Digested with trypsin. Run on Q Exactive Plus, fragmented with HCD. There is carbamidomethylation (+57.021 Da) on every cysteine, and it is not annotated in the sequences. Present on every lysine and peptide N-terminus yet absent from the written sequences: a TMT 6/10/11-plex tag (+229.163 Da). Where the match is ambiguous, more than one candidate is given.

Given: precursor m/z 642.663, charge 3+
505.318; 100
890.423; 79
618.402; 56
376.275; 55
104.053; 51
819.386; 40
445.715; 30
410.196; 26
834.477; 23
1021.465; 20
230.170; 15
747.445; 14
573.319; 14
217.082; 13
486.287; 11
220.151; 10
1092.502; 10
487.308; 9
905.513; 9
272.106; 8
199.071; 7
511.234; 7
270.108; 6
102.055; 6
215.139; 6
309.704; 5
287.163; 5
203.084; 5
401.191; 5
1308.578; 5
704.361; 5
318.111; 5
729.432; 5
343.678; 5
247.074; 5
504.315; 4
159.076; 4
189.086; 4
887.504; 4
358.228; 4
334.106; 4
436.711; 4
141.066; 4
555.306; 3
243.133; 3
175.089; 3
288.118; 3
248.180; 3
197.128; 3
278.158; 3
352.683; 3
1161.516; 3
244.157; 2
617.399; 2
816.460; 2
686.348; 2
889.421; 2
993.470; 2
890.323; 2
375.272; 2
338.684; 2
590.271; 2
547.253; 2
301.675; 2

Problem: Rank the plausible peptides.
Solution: QQSMDAMASEIEK
Assignment confidence: 99%
Not ruled out: none

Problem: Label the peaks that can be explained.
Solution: y1 376.28; y2 505.32; y3 618.40; y3++ 309.70; y4 747.45; y5 834.48; y6 905.51; b1 358.23; b2 486.29; b3 573.32; b4 704.36; b5 819.39; b6 890.42; b7 1021.47; b8 1092.50; b10 1308.58; y2-H2O 487.31; y2-H2O++ 244.16; y4-H2O 729.43; y5-H2O 816.46; y6-H2O 887.50; b3-H2O 555.31; b4-H2O 686.35; b9-H2O 1161.52; a7 993.47; int(AS-H2O) 141.07; int(AS) 159.08; int(AM-CO) 175.09; int(SE-CO) 189.09; int(SE-H2O) 199.07; int(AM) 203.08; int(EI-CO) 215.14; int(SE) 217.08; int(EI) 243.13; int(MD) 247.07; int(ASE-H2O) 270.11; int(ASE) 288.12; int(MDA) 318.11; int(SMD) 334.11; imm E 102.06; imm M 104.05; intact tag 230.17

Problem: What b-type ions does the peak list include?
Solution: b1, b2, b3, b4, b5, b6, b7, b8 and b10.

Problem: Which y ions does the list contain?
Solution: y1, y2, y3, y4, y5 and y6.